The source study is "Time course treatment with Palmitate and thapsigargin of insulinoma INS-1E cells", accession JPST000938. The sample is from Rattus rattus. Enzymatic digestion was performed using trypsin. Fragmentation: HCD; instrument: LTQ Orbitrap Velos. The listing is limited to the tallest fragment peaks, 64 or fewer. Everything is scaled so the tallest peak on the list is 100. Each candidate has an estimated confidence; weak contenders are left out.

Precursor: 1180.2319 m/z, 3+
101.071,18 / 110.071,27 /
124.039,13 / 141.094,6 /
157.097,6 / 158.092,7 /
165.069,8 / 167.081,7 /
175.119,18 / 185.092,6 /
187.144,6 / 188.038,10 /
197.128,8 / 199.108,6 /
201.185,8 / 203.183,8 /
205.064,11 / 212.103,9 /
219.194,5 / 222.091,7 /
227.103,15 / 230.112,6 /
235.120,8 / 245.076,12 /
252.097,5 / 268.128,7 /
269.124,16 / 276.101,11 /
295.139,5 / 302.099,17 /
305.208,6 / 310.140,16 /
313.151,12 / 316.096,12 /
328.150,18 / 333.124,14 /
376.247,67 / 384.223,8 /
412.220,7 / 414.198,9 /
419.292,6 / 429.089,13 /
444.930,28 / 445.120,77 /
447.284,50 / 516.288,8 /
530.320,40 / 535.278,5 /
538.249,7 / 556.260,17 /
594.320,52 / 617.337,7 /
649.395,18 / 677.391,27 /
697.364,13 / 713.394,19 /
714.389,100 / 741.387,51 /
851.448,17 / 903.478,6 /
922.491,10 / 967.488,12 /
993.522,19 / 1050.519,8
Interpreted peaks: 101.07 [imm Q], 110.07 [imm H], 157.10 [internal-PS-CO], 158.09 [y1-NH3+], 167.08 [internal-PS-H2O], 175.12 [y1+], 185.09 [internal-PS], 199.11 [internal-PT], 205.06 [internal-GM(+15.99)], 212.10 [internal-TQ-H2O], 227.10 [internal-PE], 230.11 [internal-TQ], 235.12 [internal-HP], 245.08 [internal-DE], 276.10 [internal-M(+15.99)Q], 295.14 [internal-PTN-H2O], 302.10 [internal-DEG], 305.21 [intact tag], 310.14 [internal-PET-H2O], 313.15 [internal-PTN], 328.15 [internal-PET], 333.12 [internal-GM(+15.99)Q], 376.25 [b1+], 412.22 [internal-PTNV], 414.20 [internal-PSTQ], 419.29 [a2+], 447.28 [b2+], 516.29 [y4+], 530.32 [b3-CH4SO+], 556.26 [internal-PETLD], 594.32 [b3+], 617.34 [y5+], 677.39 [b4-CH4SO+], 697.36 [y6-NH3+], 713.39 [a4+], 714.39 [y6+], 741.39 [b4+], 851.45 [y7+], 903.48 [b6-CH4SO+], 922.49 [y8+], 967.49 [b6+], 993.52 [y9+], 1050.52 [b7-H2O+]
First choice: (+304.21)-AAM(+15.99)FPETLDEGM(+15.99)QIPSTQFDAAHPTNVQR (prob. 90%)
Mods: an iTRAQ 8-plex tag on the N-terminus, oxidation on M3 and oxidation on M12
Share of listed intensity explained: 74%
Protein match: Catenin beta-1 (Ctnnb1, Q9WU82)
Residues: 96-124
Measured neutral mass: 3537.674 Da
Residues whose order the peaks leave open: P5-E6, T7-D20, N26-Q28